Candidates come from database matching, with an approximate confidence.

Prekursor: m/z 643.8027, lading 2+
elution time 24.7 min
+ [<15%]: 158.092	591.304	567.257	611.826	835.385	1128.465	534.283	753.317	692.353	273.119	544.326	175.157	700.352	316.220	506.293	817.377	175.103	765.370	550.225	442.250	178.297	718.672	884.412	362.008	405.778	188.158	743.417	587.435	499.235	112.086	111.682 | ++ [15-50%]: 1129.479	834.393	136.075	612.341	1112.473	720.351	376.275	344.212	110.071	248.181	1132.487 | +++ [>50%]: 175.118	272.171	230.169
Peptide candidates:
  (tmt)-NW(kyn)GENYDR (confidence 90%)
Molecular formula: C52[13C]4H80N15[15N]O19
Precursor mass error: +1.4 ppm
Intensity explained: 53%
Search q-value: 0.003
Order taken from the database: Y6-D7
Ion assignments: immonium R-17 at 112.09, immonium Y at 136.08, y1-17 at 158.09, y1 at 175.12, intact tag at 230.17, y2-17 at 273.12, a1 at 316.22, b1 at 344.21, a2 at 506.29, b2 at 534.28, y4-17 at 550.23, y4 at 567.26, b3 at 591.30, a4 at 692.35, b4 at 720.35, y6 at 753.32, b5-17 at 817.38, b5 at 834.39, b7 at 1112.47

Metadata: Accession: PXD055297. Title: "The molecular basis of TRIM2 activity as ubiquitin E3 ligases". The study covers Homo sapiens and Mus musculus. Experimental condition: method: TMT isobaric labelling, high pH reversed-phase fractionation, nanoLC-MS/MS DDA; fraction: fraction 7. Protease for the digest: trypsin. The experiment used HCD for fragmentation.